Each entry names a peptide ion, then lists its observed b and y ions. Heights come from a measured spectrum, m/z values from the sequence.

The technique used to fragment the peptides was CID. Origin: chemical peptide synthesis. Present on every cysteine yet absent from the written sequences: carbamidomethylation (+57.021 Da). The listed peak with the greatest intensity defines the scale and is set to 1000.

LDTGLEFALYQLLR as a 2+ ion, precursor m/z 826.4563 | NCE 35
288.203, 140 <y2>
330.166, 30 <b3>
387.187, 50 <b4>
401.287, 220 <y3>
500.271, 140 <b5>
512.303, 40 <y8 2+>
529.346, 550 <y4>
576.824, 10 <y9 2+>
629.314, 240 <b6>
633.366, 20 <y10 2+>
692.409, 1000 <y5>
712.401, 190 <y12 2+>
769.914, 10 <y13 2+>
776.383, 270 <b7>
805.493, 590 <y6>
847.420, 260 <b8>
876.530, 620 <y7>
960.504, 470 <b9>
1023.599, 780 <y8>
1123.567, 280 <b10>
1152.641, 630 <y9>
1251.626, 150 <b11>
1265.725, 50 <y10>
1322.747, 100 <y11>
1364.710, 290 <b12>
1423.794, 10 <y12>
1477.794, 270 <b13>

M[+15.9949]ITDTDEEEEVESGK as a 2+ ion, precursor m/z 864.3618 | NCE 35
261.127, 136 <b2>
291.166, 91 <y3>
362.174, 91 <b3>
420.209, 409 <y4>
477.201, 136 <b4>
519.277, 182 <y5>
578.249, 136 <b5>
648.320, 227 <y6>
693.276, 91 <b6>
734.302, 182 <y13 2+>
777.362, 273 <y7>
822.319, 91 <b7>
906.405, 273 <y8>
951.361, 136 <b8>
1035.448, 273 <y9>
1080.404, 136 <b9>
1150.475, 500 <y10>
1209.446, 136 <b10>
1251.522, 318 <y11>
1308.515, 409 <b11>
1366.549, 409 <y12>
1437.557, 182 <b12>
1467.597, 1000 <y13>
1524.589, 45 <b13>
1581.611, 45 <b14>

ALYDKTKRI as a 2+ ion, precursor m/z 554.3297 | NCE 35
185.128, 90 <b2>
288.203, 60 <y2>
323.224, 90 <y5 2+>
348.192, 30 <b3>
380.737, 75 <y6 2+>
416.298, 104 <y3>
462.269, 1000 <y7 2+>
463.219, 104 <b4>
488.782, 343 <b8 2+>
517.346, 313 <y4>
518.811, 194 <y8 2+>
591.314, 30 <b5>
645.441, 388 <y5>
692.361, 45 <b6>
760.468, 224 <y6>
820.456, 30 <b7>
923.531, 224 <y7>

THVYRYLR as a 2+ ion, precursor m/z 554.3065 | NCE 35
175.119, 337 <y1>
239.114, 863 <b2>
251.126, 11 <b4 2+>
288.203, 53 <y2>
329.177, 11 <b5 2+>
338.182, 463 <b3>
385.719, 63 <y5 2+>
410.709, 53 <b6 2+>
435.253, 295 <y6 2+>
451.266, 242 <y3>
467.251, 95 <b7 2+>
501.246, 84 <b4>
503.783, 253 <y7 2+>
607.367, 53 <y4>
657.347, 158 <b5>
770.431, 200 <y5>
820.410, 84 <b6>
869.499, 189 <y6>
933.494, 1000 <b7>

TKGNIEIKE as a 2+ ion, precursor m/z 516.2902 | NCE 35
148.060, 20 <y1>
201.111, 10 <b4 2+>
230.150, 200 <b2>
257.653, 20 <b5 2+>
259.645, 10 <y4 2+>
276.155, 270 <y2>
287.171, 10 <b3>
378.716, 10 <b7 2+>
389.239, 360 <y3>
401.214, 60 <b4>
401.719, 10 <y7 2+>
442.764, 180 <b8 2+>
465.766, 160 <y8 2+>
631.366, 50 <y5>
643.341, 330 <b6>
745.409, 60 <y6>
756.425, 680 <b7>
802.430, 1000 <y7>
884.520, 170 <b8>

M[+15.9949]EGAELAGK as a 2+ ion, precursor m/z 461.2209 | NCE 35
147.113, 20 <y1>
194.631, 70 <y4 2+>
204.134, 130 <y2>
259.153, 220 <y5 2+>
275.171, 150 <y3>
277.085, 210 <b2>
334.107, 80 <b3>
387.703, 10 <y8 2+>
388.255, 280 <y4>
405.144, 70 <b4>
517.298, 160 <y5>
534.186, 50 <b5>
588.335, 140 <y6>
645.357, 1000 <y7>
647.271, 60 <b6>
718.308, 70 <b7>
774.399, 70 <y8>
775.329, 40 <b8>

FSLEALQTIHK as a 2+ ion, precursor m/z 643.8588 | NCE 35
235.108, 60 <b2>
284.172, 200 <y2>
313.685, 10 <y5 2+>
348.192, 50 <b3>
397.256, 100 <y3>
405.745, 30 <y7 2+>
470.267, 60 <y8 2+>
477.234, 160 <b4>
498.303, 520 <y4>
526.809, 740 <y9 2+>
548.271, 120 <b5>
570.325, 360 <y10 2+>
626.362, 690 <y5>
661.356, 130 <b6>
739.446, 760 <y6>
789.414, 140 <b7>
810.483, 1000 <y7>
890.462, 70 <b8>
939.526, 590 <y8>
1003.546, 80 <b9>
1052.610, 210 <y9>
1139.642, 30 <y10>
1140.605, 420 <b10>